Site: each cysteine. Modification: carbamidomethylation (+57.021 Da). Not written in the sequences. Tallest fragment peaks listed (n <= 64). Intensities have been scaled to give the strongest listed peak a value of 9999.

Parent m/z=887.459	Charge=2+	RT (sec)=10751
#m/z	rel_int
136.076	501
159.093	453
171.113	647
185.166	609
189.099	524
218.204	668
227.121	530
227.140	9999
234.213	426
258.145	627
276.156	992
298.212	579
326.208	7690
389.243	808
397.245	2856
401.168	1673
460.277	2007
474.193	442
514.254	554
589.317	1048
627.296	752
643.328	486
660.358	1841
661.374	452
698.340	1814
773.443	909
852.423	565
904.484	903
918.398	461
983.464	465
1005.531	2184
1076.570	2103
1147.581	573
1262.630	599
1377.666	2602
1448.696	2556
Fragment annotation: 171.113 [int. VA]; 227.140 [b2]; 258.145 [y2-18]; 276.156 [y2]; 298.212 [a3]; 326.208 [b3]; 389.243 [y3]; 397.245 [b4]; 401.168 [int. VADD]; 460.277 [y4]; 589.317 [y5]; 627.296 [b6]; 643.328 [y6-17]; 660.358 [y6]; 698.340 [b7]; 773.443 [y7]; 904.484 [y8]; 1005.531 [y9]; 1076.570 [y10]; 1262.630 [y12]; 1377.666 [y13]; 1448.696 [y14]
Putative peptide: (+42.01)-AIVADDAATMLAEALEK 99%
Molecular formula: C76H128N18O28S
Monoisotopic mass: 1772.8866 Da
Intensity explained: 86%
Backbone bonds with an ion: 14 of 16
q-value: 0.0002
Protein: Liprin-beta-1/2 coiled-coil domain-containing protein (NEMVEDRAFT_v1g79986, A7RFP7)
Protein's organism: Nematostella vectensis
Observed mass: 1772.903 Da

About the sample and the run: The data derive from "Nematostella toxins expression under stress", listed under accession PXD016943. The sample comes from Nematostella vectensis. Conditions of this sample: material: whole polyps (3 females pooled); strain: North Carolina population; treatment: control (20 °C, normal conditions). Proteins were cut into peptides with trypsin. Instrument = Q Exactive; fragmentation = HCD.